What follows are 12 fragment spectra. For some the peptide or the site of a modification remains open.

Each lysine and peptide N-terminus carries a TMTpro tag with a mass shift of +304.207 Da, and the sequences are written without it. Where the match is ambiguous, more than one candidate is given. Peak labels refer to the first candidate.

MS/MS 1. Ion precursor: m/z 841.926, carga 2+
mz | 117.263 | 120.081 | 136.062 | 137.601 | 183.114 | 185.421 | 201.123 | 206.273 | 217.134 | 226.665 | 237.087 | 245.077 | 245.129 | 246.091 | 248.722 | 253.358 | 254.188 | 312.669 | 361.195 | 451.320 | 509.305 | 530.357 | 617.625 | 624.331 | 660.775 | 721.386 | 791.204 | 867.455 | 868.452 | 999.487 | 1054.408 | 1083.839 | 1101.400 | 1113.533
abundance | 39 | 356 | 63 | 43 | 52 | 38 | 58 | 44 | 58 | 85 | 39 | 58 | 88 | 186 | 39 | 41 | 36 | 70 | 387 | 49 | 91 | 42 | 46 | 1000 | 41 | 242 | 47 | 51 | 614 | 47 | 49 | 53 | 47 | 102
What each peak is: b3+ (624.331); y2+ (361.195); immonium F (120.081); b2+ (509.305)
What it could be: {"GFDQELNVDWR": "85%"}
Modified residues: only the fixed ones
Formula: C69[13C]7H112N18[15N]2O23
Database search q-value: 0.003
Organism: Homo sapiens
Observed mass: 1681.837 Da

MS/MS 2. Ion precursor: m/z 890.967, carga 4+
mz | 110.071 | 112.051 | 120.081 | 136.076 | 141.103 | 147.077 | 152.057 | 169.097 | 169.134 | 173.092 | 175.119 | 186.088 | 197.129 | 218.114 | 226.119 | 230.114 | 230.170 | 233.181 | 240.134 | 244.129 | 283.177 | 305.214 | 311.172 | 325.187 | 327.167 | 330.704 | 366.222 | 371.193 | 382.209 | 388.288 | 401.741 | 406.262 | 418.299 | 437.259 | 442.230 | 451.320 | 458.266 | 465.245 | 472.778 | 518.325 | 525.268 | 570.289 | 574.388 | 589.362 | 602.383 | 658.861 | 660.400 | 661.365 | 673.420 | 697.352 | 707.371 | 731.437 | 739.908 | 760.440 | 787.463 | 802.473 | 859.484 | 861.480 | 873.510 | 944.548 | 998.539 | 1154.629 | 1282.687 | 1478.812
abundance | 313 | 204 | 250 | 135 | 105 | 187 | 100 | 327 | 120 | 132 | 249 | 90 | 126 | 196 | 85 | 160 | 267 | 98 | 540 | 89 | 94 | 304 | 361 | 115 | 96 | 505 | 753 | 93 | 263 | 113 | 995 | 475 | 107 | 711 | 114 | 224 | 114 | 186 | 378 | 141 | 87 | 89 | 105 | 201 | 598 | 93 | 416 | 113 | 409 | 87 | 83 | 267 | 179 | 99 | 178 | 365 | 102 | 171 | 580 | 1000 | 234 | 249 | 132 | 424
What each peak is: b3+ (602.383); b1+ (406.262); y14+ (1478.812); b4+ (673.420); immonium H (110.071); intact tag (305.214); internal PVAN (382.209); immonium F (120.081); y1+ (175.119); y11+ (1154.629); y9+ (998.539); y14++ (739.908); b5+ (787.463); y8+ (861.480); y12+ (1282.687); internal PVQ (325.187); y6+ (661.365); a3+ (574.388)
What it could be: {"TPVANQSSNLTATQMSFPVQGVHTVAQTVSR": "90%"}
Modified residues: only the fixed ones
Formula: C146[13C]7H251N43[15N]2O50S
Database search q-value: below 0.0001
Organism: Homo sapiens
Observed mass: 3559.839 Da

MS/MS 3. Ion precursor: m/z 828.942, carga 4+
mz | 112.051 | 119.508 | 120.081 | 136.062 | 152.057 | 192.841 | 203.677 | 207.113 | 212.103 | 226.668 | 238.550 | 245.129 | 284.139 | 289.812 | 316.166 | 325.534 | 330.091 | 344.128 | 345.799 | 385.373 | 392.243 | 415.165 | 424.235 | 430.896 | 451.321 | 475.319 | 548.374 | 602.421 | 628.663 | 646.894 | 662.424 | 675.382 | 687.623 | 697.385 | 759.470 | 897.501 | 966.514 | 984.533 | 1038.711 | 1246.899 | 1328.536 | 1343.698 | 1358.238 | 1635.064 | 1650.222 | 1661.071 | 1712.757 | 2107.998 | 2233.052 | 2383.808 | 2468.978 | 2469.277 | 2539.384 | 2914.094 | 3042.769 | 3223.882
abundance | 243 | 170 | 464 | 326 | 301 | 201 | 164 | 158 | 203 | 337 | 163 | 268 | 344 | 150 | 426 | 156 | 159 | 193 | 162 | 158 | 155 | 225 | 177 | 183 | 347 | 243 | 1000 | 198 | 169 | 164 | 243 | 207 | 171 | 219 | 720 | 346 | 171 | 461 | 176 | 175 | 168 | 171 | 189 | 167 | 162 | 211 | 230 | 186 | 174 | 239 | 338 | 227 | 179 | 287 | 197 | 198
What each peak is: y2+ (548.374); y4+ (759.470); immonium F (120.081); b7+ (984.533); internal PFA (316.166); y1+ (451.321); b6+ (897.501); internal PMDA (415.165); b4+ (697.385); internal PMD (344.128); b7-H2O+ (966.514); b1+ (392.243)
What it could be: {"SFGTTVSPWVVPMDALM[+15.9949]PFAVPNPK": "50%", "SFGTTVSPWVVPM[+15.9949]DALMPFAVPNPK": "40%"}
Organism: Homo sapiens
Observed mass: 3311.739 Da

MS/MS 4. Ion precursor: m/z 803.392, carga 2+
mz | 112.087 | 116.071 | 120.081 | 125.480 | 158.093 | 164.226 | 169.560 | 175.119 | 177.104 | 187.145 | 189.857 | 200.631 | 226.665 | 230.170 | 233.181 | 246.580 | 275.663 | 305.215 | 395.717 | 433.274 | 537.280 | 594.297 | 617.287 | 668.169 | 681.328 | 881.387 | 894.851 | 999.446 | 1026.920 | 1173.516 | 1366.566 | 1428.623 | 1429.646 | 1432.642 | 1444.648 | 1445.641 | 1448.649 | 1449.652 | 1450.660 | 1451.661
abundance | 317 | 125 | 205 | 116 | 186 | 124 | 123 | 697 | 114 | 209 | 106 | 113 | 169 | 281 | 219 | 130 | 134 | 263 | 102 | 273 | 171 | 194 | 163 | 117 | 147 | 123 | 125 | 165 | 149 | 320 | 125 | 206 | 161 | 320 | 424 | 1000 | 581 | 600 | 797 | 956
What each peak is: y1+ (175.119); y13+ (1173.516); immonium R-NH3 (112.087); b1+ (433.274); intact tag (305.215); immonium F (120.081); y6+ (594.297); y1-NH3+ (158.093); y5+ (537.280); y11+ (999.446); y7+ (681.328)
What it could be: {"QSSGSSSSGFGASR": "90%"}
Modified residues: only the fixed ones
Formula: C58[13C]7H105N19[15N]2O26
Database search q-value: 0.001
Organism: Homo sapiens
Observed mass: 1604.769 Da

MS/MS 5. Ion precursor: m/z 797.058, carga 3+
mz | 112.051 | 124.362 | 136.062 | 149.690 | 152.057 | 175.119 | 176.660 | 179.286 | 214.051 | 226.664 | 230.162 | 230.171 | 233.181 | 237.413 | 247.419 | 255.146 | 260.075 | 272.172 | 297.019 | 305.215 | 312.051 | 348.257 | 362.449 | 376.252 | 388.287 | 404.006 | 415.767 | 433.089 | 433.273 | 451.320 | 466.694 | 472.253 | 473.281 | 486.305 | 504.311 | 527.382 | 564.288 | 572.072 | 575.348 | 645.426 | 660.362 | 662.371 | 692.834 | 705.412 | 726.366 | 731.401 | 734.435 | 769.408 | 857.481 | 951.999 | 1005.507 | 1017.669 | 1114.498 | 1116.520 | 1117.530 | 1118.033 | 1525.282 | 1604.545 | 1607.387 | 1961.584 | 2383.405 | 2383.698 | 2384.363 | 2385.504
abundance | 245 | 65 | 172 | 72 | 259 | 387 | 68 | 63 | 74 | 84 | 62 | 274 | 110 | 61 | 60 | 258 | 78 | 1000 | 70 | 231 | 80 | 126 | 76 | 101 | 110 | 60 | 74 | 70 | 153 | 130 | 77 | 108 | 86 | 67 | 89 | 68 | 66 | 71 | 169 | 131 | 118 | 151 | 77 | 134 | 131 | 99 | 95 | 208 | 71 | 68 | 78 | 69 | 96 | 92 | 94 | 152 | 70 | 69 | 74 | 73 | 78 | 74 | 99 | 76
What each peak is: y2+ (272.172); y1+ (175.119); y2-NH3+ (255.146); intact tag (305.215); b3+ (575.348); a1+ (348.257); y4+ (472.253); b1+ (376.252); b2+ (504.311); y14++ (692.834); b2-H2O+ (486.305)
What it could be: {"AQAVSEDAGGNEGRAAEAEPR": "90%"}
Modified residues: only the fixed ones
Formula: C90[13C]7H158N30[15N]2O38
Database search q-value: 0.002
Organism: Homo sapiens
Observed mass: 2388.152 Da

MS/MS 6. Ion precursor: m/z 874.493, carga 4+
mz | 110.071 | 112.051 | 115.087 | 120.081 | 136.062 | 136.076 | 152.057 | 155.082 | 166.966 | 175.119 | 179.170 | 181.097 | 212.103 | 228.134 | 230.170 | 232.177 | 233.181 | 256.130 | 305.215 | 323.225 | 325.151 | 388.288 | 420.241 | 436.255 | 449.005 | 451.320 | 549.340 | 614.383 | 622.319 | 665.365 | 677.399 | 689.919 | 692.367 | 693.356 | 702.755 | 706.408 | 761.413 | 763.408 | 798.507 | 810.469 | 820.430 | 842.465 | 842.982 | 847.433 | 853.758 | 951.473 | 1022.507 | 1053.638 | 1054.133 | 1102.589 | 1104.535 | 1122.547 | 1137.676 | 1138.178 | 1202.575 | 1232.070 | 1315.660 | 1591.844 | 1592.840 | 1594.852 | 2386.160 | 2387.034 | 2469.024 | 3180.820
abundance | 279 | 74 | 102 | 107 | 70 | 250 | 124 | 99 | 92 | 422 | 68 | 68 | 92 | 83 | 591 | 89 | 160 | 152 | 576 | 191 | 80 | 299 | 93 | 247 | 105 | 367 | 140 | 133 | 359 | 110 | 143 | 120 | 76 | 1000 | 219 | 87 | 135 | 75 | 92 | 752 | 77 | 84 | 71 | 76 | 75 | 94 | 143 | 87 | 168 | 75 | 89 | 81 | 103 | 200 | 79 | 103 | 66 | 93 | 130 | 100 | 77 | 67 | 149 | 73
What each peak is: b4+ (693.356); intact tag (305.215); y1+ (175.119); b3+ (622.319); y14+++ (702.755); y16++ isotope (1138.178); y14++ isotope (1054.133); internal PGT (256.130); a4+ (665.365); y16++ (1137.676); b1+ (420.241); b9-H2O+ (1104.535); y14++ (1053.638); b9+ (1122.547); b6+ (847.433)
What it could be: {"DMAAPGTSSVPAPTAGNAEKLEIAKR": "90%"}
Modified residues: only the fixed ones
Formula: C133[13C]21H259N35[15N]6O47S
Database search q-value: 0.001
Organism: Homo sapiens
Observed mass: 3493.943 Da

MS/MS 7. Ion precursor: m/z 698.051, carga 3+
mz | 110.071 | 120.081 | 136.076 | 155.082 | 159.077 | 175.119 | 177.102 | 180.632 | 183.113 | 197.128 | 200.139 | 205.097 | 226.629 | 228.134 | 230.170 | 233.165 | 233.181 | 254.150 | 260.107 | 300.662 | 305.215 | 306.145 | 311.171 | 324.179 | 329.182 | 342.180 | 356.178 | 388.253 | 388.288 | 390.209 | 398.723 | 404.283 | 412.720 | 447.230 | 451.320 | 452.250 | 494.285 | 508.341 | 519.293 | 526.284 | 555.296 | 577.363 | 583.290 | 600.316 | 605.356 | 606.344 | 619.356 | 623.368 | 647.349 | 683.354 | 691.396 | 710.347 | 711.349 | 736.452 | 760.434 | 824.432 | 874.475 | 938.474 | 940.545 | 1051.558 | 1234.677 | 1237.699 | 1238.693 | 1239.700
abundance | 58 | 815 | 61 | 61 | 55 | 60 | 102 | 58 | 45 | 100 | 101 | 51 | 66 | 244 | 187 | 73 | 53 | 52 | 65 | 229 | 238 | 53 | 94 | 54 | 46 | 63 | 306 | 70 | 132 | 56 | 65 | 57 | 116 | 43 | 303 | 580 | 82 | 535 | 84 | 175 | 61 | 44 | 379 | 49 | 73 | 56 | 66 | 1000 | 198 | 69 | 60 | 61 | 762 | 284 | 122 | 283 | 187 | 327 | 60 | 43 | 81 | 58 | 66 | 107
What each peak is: immonium F (120.081); b3+ (711.349); b1+ (452.250); y2+ (508.341); b2+ (583.290); b5+ (938.474); y1+ (451.320); b4+ (824.432); internal IN (228.134); intact tag (305.215); b3-CH4SO+ (647.349); b5-CH4SO+ (874.475); b4-CH4SO+ (760.434); internal GF-CO (177.102); internal IN-CO (200.139); internal NLT-H2O (311.171); b2-CH4SO+ (519.293); y3-NH3+ (605.356); a3+ (683.354); internal MQ (260.107); a2+ (555.296); internal TG (159.077); internal TGF (306.145); internal GF (205.097); internal NLT (329.182); b6+ (1051.558)
What it could be: {"M[+15.9949]MQINLTGFLNGK isolated at M+1": "85%"}
Modified residues: oxidation on M1
Formula: C80[13C]14H157N19[15N]4O25S2
Observed mass: 2091.131 Da (M+1 peak)

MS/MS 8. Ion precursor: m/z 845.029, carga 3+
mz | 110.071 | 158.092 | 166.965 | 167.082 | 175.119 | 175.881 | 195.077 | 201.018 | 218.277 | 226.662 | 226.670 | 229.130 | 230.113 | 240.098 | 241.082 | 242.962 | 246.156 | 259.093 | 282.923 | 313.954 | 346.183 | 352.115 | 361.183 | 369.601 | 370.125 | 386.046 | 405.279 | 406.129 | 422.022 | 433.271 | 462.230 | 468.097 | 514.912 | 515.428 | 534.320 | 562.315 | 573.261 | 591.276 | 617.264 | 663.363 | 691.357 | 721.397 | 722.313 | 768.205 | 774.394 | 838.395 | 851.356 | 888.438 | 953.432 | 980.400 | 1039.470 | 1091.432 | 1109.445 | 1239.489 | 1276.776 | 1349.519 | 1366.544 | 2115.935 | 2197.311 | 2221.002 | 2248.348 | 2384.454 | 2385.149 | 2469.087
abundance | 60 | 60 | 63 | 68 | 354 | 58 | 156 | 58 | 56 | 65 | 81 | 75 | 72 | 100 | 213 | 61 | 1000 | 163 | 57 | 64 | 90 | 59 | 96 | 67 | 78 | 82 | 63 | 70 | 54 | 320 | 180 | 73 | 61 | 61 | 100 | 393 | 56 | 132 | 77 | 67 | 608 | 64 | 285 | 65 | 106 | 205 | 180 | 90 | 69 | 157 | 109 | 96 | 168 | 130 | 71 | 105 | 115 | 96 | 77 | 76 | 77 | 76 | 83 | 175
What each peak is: y2+ (246.156); b3+ (691.357); b2+ (562.315); y1+ (175.119); b1+ (433.271); y6+ (722.313); internal EE-H2O (241.082); b4+ (838.395); y4+ (462.230); y7+ (851.356); y9+ (1109.445); internal EE (259.093); y8+ (980.400); y5+ (591.276); y11+ (1366.544); b6+ (1039.470); b4-CH4SO+ (774.394); y11-NH3+ (1349.519); a2+ (534.320); y9-H2O+ (1091.432); y3+ (361.183); b5-CH4SO+ (888.438); y2-NH3+ (229.130); internal EEM[+15.9949] (406.129); a3+ (663.363); a1+ (405.279); y1-NH3+ (158.092); y5-H2O+ (573.261)
What it could be: {"QEEM[+15.9949]NSQQEEEEMETDAR": "99%"}
Modified residues: oxidation on M4
Formula: C92[13C]7H158N26[15N]2O45S2
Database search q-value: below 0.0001
Organism: Homo sapiens
Observed mass: 2532.065 Da

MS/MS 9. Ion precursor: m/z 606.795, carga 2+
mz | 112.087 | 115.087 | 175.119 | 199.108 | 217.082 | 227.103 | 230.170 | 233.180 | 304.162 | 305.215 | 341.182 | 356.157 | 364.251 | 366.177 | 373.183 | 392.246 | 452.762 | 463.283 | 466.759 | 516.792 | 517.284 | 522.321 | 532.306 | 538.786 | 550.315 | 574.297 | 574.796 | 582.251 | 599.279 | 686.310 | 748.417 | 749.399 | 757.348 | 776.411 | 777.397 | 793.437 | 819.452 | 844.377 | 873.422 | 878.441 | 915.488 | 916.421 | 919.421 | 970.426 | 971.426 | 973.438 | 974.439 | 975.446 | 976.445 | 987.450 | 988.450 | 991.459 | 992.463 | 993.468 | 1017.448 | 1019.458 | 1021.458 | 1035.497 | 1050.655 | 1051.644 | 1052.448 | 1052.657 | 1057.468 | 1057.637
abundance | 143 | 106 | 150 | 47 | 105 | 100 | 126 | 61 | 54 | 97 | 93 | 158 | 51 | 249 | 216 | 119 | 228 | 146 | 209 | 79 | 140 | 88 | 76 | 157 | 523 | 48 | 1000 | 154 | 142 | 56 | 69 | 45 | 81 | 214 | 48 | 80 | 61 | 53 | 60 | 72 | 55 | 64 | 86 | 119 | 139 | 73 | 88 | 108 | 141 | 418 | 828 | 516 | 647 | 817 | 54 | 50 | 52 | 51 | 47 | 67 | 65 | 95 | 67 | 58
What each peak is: parent-CH4SO++ (574.796); b3+ (550.315); y3-CH4SO+ (373.183); b5+ (776.411); b6++ (466.759); b2+ (463.283); immonium R-NH3 (112.087); y5-CH4SO+ (599.279); b1+ (392.246); y2-CH4SO+ (217.082); intact tag (305.215); a3+ (522.321); y7-CH4SO+ (757.348); b3-H2O+ (532.306); a5+ (748.417); y6-CH4SO+ (686.310); b6-NH3+ (915.488); a1+ (364.251)
What it could be: {"SASPERM[+15.9949]D": "90%"}
Modified residues: oxidation on M7
Formula: C42[13C]7H82N12[15N]2O19S
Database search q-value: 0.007
Organism: Homo sapiens
Observed mass: 1211.575 Da

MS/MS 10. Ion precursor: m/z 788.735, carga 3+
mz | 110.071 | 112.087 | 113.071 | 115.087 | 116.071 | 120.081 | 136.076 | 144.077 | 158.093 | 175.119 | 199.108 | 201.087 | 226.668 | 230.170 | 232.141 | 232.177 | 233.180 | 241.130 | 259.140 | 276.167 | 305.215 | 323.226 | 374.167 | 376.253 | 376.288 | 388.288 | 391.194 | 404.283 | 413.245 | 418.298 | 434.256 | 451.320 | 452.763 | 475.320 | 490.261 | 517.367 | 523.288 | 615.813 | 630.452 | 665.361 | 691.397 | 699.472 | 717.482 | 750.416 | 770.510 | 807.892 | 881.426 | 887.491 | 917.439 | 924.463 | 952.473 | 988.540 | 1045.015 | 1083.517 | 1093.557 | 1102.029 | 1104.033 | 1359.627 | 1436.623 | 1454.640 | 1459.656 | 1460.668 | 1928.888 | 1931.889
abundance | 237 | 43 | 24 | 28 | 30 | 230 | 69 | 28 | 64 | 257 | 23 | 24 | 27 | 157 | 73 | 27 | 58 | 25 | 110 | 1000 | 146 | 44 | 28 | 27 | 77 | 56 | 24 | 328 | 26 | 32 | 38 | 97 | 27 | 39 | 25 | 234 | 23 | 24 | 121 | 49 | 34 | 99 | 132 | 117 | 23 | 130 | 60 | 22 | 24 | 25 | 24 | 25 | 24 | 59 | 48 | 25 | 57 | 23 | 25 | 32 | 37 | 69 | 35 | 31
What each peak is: y2+ (276.167); y1+ (175.119); immonium F (120.081); intact tag (305.215); b12++ (807.892); y6+ (750.416); y2-NH3+ (259.140); y12+ (1460.668); y1-NH3+ (158.093); b13++ (881.426); y9+ (1083.517); immonium R-NH3 (112.087); b2+ (475.320); b4+ (691.397); y3-NH3+ (374.167); b6++ (452.763); b7-NH3+ (988.540); y4+ (490.261); y3+ (391.194); y8+ (952.473); b16++ (1045.015); y11+ (1359.627); b6-NH3+ (887.491)
What it could be: {"GLSEGRTFEMSDFIVDTR": "98%"}
Modified residues: only the fixed ones
Formula: C96[13C]7H163N25[15N]2O34S
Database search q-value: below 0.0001
Organism: Homo sapiens
Observed mass: 2363.183 Da

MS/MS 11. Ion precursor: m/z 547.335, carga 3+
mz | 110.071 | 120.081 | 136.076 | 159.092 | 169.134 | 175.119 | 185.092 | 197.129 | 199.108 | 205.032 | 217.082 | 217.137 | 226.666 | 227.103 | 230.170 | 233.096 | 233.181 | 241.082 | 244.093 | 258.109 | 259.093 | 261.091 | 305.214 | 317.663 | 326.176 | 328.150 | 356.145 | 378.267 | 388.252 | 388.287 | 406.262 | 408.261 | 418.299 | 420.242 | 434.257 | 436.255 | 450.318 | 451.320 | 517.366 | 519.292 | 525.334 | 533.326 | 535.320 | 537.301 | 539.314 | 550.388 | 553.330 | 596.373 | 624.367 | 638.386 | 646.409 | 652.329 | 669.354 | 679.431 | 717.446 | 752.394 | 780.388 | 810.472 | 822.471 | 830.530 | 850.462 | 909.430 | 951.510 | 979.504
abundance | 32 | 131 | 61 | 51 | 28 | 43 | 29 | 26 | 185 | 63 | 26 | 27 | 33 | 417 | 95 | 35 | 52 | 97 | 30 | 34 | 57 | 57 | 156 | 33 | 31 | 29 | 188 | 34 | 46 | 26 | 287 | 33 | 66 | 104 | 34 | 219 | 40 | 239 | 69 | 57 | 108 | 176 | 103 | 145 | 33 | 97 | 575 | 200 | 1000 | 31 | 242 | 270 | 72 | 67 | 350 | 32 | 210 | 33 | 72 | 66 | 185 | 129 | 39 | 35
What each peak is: b4+ (717.446); b3+ (646.409); y1+ (451.320); b2+ (533.326); intact tag (305.214); b1+ (420.242); y2+ (550.388); y3+ (679.431); b5+ (830.530); y4+ (810.472)
What it could be: {"DILALMEVK": "99%"}
Modified residues: only the fixed ones
Formula: C62[13C]14H132N12[15N]4O20S
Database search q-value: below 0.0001
Organism: Homo sapiens
Observed mass: 1638.983 Da

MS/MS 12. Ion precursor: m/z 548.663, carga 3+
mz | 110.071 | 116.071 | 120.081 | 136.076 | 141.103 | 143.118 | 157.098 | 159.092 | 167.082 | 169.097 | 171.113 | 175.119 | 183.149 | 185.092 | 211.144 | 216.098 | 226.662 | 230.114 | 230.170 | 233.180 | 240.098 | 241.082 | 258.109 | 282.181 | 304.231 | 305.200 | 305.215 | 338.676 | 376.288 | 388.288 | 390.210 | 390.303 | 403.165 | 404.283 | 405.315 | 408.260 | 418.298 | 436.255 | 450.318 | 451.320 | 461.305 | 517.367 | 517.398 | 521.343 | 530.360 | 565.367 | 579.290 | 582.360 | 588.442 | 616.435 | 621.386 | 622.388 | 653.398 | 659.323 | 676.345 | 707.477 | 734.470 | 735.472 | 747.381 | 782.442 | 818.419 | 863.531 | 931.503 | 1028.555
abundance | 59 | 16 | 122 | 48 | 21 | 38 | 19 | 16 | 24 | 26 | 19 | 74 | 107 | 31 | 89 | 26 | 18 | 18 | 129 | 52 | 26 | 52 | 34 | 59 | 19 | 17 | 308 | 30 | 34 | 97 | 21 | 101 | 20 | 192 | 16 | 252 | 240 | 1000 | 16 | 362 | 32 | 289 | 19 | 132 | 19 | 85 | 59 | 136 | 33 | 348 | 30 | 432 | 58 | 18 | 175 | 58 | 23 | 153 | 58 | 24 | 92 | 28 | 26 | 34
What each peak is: b3+ (616.435); intact tag (305.215); b2+ (517.367); b1+ (404.283); y6+ (676.345); y8+ (818.419); y1+ (175.119); internal PLA (282.181); y5+ (579.290); y7+ (747.381); y10+ (1028.555); a1+ (376.288); a3+ (588.442); y6++ (338.676); y9+ (931.503); internal PSMS (403.165); y6-NH3+ (659.323)
What it could be: {"VLVPLAAPSMSVR": "99%"}
Modified residues: only the fixed ones
Formula: C68[13C]7H131N17[15N]2O19S
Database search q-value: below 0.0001
Organism: Homo sapiens
Observed mass: 1642.967 Da

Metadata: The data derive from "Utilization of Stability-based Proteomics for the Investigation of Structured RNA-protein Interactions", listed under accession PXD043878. The sample was sourced from Homo sapiens. The sample: strain: LNCaP; material: nuclear lysate. The digest was prepared with trypsin. The spectra come from Orbitrap Exploris 480, and fragmentation was by HCD.